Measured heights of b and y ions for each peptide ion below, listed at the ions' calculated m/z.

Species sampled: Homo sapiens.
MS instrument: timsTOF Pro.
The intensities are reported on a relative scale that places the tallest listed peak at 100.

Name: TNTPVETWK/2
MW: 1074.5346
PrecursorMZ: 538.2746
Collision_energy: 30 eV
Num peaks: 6
333.192 56 y2
434.240 67 y3
563.282 43 y4
662.351 38 y5
759.404 100 y6
860.451 47 y7

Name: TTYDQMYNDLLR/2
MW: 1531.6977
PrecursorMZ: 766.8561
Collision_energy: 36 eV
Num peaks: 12
288.203 89 y2
481.193 31 b4
516.314 86 y4
609.251 37 b5
630.357 99 y5
740.292 42 b6
793.420 100 y6
903.355 17 b7
924.461 94 y7
1017.398 39 b8
1052.519 69 y8
1167.546 68 y9

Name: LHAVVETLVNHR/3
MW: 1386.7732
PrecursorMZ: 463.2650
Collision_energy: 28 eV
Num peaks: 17
251.150 45 b2
312.178 45 y2
322.187 41 b3
325.187 32 b6(2+)
421.256 71 b4
426.221 100 y3
484.270 52 y8(2+)
520.324 30 b5
525.289 55 y4
638.373 6 y5
649.367 65 b6
739.421 49 y6
750.414 28 b7
868.464 67 y7
962.567 15 b9
967.532 33 y8
1066.600 20 y9

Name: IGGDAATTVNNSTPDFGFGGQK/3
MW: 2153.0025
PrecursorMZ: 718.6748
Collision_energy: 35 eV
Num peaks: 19
343.161 100 b4
389.214 35 y4
414.198 50 b5
476.730 72 y9(2+)
536.283 38 y5
586.283 39 b7
593.304 47 y6
687.331 26 b8
740.373 27 y7
786.399 22 b9
835.394 51 y16(2+)
855.400 50 y8
900.442 35 b10
952.452 72 y9
1014.485 73 b11
1053.500 35 y10
1140.532 60 y11
1202.565 32 b13
1254.575 32 y12

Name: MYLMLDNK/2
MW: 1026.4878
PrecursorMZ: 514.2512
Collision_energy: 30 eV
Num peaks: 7
261.156 42 y2
295.111 100 b2
376.183 52 y3
489.267 67 y4
620.307 81 y5
733.391 45 y6
896.455 37 y7

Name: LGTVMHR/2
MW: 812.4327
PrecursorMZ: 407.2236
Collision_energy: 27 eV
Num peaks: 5
312.178 17 y2
443.218 21 y3
542.287 15 y4
643.334 36 y5
700.356 100 y6